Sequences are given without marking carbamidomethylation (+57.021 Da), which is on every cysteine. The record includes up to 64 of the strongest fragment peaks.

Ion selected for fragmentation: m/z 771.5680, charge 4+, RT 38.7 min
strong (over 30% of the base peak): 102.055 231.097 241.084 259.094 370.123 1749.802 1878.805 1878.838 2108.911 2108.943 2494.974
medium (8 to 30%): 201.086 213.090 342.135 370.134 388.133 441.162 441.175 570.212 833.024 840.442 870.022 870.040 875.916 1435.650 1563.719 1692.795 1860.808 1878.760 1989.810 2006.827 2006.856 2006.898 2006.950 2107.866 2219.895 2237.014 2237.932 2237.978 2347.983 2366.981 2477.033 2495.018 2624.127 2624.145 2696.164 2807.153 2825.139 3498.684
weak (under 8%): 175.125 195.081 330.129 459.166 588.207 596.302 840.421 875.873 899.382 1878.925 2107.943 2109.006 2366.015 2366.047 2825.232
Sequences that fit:
1. EEEAEEEETEEGEQEQSHNPFHFHR | confident
Modified residues: none | Calculated mass: 3082.2449 Da | Mass error: -0.6 ppm | Matched intensity: 54% | Bond coverage: 14 of 24 | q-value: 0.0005 | Residues the ladder does not order: T9-E10, E15-N19, P20-F21, H22-R25
Interpreted peaks:
* 102.055 = a1
* 201.086 = int(EA)
* 231.097 = a2
* 241.084 = b2-H2O
* 259.094 = b2
* 330.129 = int(EEA)
* 370.123 = b3-H2O
* 388.133 = b3
* 441.162 = b4-H2O
* 459.166 = b4
* 570.212 = b5-H2O
* 588.207 = b5
* 596.302 = y4
* 840.421 = y6
* 899.382 = y22³⁺
* 1435.650 = y11
* 1563.719 = y12
* 1692.795 = y13
* 1749.802 = y14
* 1860.808 = y15-H2O
* 1878.838 = y15
* 2108.911 = y17
* 2237.978 = y18
* 2366.981 = y19
* 2696.164 = y22
* 2807.153 = y23-H2O
* 2825.139 = y23

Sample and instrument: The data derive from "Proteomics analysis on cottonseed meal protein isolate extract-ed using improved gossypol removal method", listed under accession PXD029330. The biological material was derived from Gossypium hirsutum. Recorded for this sample: material: cottonseed meal protein isolate; treatment: gossypol removal (phosphoric acid in ethanol). Proteolysis was carried out with trypsin. Instrument | TripleTOF 6600.